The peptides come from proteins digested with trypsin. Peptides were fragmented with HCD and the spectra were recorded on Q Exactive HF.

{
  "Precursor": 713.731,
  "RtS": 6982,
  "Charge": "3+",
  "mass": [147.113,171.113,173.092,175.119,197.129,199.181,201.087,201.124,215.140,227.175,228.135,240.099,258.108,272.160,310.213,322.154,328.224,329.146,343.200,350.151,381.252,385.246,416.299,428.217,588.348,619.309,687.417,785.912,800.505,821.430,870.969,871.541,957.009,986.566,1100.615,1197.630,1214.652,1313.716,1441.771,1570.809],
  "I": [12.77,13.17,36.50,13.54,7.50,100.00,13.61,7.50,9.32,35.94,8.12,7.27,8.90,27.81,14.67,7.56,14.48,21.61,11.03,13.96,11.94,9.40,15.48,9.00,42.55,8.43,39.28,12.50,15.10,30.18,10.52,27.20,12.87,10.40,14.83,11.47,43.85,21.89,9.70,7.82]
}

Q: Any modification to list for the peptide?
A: No, none to report.

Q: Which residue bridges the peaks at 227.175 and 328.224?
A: The match is threonine (T): gap 101.049, residue mass 101.048.

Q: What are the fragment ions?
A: [(147.113, "y1"), (171.113, "internal AV"), (173.092, "internal TA"), (197.129, "internal IT-H2O"), (199.181, "a2"), (201.087, "internal AE"), (215.140, "internal IT"), (227.175, "b2"), (228.135, "internal QV"), (240.099, "internal EQ-H2O"), (258.108, "internal EQ"), (272.160, "internal TAV"), (310.213, "b3-H2O"), (328.224, "b3"), (329.146, "internal AEQ"), (343.200, "internal TAVA"), (381.252, "b4-H2O"), (385.246, "internal ITAV"), (416.299, "y3"), (428.217, "internal VAEQ"), (588.348, "y5"), (687.417, "y6"), (785.912, "y14++"), (800.505, "y7"), (821.430, "y15++"), (870.969, "y16++"), (871.541, "y8"), (957.009, "y18++"), (986.566, "y9"), (1100.615, "y10"), (1197.630, "y11-NH3"), (1214.652, "y11"), (1313.716, "y12"), (1441.771, "y13"), (1570.809, "y14")]

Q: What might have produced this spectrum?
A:
#1 LITAVAEQVNNDAIVGDRLK 0.99